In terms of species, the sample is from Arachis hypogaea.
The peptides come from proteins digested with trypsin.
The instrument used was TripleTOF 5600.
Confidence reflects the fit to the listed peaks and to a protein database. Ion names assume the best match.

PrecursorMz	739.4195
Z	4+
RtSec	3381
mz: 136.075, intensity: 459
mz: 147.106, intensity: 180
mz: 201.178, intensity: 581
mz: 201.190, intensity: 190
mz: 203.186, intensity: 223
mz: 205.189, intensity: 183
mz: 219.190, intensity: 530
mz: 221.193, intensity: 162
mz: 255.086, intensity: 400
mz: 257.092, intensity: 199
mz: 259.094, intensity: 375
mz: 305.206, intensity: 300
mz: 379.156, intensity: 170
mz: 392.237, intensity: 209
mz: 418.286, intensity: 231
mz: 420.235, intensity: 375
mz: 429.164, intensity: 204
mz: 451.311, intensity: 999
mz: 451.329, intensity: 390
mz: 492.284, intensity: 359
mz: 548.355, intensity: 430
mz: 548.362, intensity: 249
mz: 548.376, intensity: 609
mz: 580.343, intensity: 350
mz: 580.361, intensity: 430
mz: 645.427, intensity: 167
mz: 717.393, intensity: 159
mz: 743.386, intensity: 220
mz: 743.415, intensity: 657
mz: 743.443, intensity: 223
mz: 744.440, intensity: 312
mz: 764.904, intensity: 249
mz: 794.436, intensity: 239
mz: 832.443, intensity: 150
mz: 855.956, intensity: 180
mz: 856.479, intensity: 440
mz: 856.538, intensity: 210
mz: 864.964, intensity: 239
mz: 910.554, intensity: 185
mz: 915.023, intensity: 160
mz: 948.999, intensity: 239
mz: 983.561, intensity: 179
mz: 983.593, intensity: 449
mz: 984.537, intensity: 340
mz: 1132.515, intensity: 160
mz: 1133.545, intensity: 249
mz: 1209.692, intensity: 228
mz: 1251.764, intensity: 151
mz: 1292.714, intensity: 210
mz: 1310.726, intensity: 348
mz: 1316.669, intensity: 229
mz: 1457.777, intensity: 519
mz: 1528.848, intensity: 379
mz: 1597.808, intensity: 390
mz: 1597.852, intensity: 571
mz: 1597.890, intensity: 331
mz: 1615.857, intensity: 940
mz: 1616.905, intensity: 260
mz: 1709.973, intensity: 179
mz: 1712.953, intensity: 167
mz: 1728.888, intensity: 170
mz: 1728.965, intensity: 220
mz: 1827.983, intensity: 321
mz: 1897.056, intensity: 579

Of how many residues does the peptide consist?
Residues: 18.

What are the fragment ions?
451.311: y1 +K[iTRAQ8plex], 580.361: y2 +E, 743.415: y3 +Y, 420.235: b1 +[iTRAQ8plex]-D, 983.593: b3 +MK[iTRAQ8plex], 492.284: b3 2+, 1209.692: b5 +PE, 1310.726: b6 +T, 1457.777: b7 +F, 1528.848: b8 +A, 764.904: b8 2+, 1615.857: b9 +S, 1728.965: b10 +L, 864.964: b10 2+, 1827.983: b11 +V, 1292.714: b6-H2O, 1597.852: b9-H2O, 855.956: b10-H2O 2+, 856.479: b10-NH3 2+, 1897.056: b12-H2O, 948.999: b12-H2O 2+, 984.537: b13-H2O 2+, 392.237: a1, 136.075: immonium Y

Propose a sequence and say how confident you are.
[iTRAQ8plex]-DMK[iTRAQ8plex]PETFASLVSALLYEK[iTRAQ8plex] (0.99)

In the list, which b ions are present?
b1, b3, b5, b6, b7, b8, b9, b10 and b11.

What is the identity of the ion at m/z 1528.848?
m/z 1528.848: b8, the first 8 residues (DMKPETFA), charge 1+.